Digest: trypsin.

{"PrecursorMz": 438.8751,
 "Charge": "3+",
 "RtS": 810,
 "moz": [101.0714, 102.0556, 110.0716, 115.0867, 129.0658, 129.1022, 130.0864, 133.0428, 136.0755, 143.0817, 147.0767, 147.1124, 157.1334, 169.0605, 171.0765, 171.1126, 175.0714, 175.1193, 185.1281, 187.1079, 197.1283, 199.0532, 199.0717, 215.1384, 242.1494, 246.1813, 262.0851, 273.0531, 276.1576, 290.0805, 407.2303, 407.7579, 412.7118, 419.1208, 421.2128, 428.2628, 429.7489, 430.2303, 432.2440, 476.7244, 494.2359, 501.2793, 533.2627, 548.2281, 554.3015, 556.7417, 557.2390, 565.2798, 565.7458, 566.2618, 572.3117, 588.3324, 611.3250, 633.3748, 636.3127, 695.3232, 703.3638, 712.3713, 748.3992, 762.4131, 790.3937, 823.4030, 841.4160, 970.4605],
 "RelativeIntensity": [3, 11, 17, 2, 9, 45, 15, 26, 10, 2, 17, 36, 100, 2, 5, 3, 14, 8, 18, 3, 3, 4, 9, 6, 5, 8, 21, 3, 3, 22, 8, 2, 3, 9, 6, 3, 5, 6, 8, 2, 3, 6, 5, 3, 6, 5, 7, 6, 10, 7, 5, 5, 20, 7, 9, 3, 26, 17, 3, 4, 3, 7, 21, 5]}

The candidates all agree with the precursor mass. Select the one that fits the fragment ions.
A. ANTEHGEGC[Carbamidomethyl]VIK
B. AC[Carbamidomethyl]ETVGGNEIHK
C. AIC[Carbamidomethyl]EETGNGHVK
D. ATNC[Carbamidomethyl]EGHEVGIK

Answer: C (AIC[Carbamidomethyl]EETGNGHVK).

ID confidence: near certain, 99%
Interpreted peaks:
mz,ion
157.1334,a2
129.1022,y1-H2O
147.1124,y1
133.0428,immonium C(cam)
290.0805,internal C[Carbamidomethyl]E
262.0851,internal C[Carbamidomethyl]E-CO
841.4160,y8
611.3250,y6
185.1281,b2
712.3713,y7
110.0716,immonium H
130.0864,y1-NH3
102.0556,immonium E
565.7458,y10(2+)
419.1208,internal C[Carbamidomethyl]EE
246.1813,y2
823.4030,y8-H2O
557.2390,y10-NH3(2+)
421.2128,y8(2+)
554.3015,y5
556.7417,y10-H2O(2+)
970.4605,y9
476.7244,y9-H2O(2+)